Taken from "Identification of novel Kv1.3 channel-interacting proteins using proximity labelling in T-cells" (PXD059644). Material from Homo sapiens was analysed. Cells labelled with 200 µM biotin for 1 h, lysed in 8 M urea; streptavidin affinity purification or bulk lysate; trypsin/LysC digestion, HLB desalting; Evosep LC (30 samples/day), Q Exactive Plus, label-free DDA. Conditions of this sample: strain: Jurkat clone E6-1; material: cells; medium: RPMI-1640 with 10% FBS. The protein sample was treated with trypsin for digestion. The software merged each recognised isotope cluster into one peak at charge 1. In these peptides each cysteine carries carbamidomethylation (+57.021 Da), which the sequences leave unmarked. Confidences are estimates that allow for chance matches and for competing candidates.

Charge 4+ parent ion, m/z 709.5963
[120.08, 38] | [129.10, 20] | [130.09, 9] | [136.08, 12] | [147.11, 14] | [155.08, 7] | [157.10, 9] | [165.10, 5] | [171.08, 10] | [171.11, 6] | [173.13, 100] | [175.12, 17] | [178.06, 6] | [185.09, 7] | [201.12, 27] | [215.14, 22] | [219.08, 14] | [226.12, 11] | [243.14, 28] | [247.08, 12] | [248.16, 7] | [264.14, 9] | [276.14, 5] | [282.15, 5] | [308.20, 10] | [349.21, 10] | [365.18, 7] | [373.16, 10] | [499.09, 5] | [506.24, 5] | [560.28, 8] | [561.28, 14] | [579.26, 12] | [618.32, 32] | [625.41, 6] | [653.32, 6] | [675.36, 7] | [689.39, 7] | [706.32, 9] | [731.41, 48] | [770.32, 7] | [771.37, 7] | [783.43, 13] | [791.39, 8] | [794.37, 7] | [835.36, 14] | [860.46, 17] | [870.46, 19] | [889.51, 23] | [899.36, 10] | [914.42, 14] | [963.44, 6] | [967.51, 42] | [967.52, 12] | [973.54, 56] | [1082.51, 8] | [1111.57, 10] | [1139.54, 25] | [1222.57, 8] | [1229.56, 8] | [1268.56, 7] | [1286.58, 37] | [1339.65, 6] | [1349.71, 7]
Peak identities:
147.11: y1 +K
248.16: y2 +T
349.21: y3 +T
783.43: y7
870.46: y8 +S
967.51: y9 +P
1349.71: y13
675.36: y13²⁺
201.12: b2 +SI
1339.65: b13
129.10: y1-H2O
130.09: y1-NH3
173.13: a2
226.12: int GPA
264.14: int PPS-H2O
282.15: int PPS
373.16: int PQM[Oxidation]
120.08: immonium F
Possible peptides:
  SIGPAESHPHTPQM[Oxidation]PPSTPSSSFLTTK (very likely)
Elemental formula: C123H191N33O42S | Monoisotopic mass: 2834.3545 Da | Precursor mass error: +0.6 ppm | Backbone bonds with an ion: 9 of 26 | Measured neutral mass: 2834.356 Da | Termini: one end was not made by the enzyme | Order taken from the database: S1-I2, G3-Q13, P15-T18, S21-L24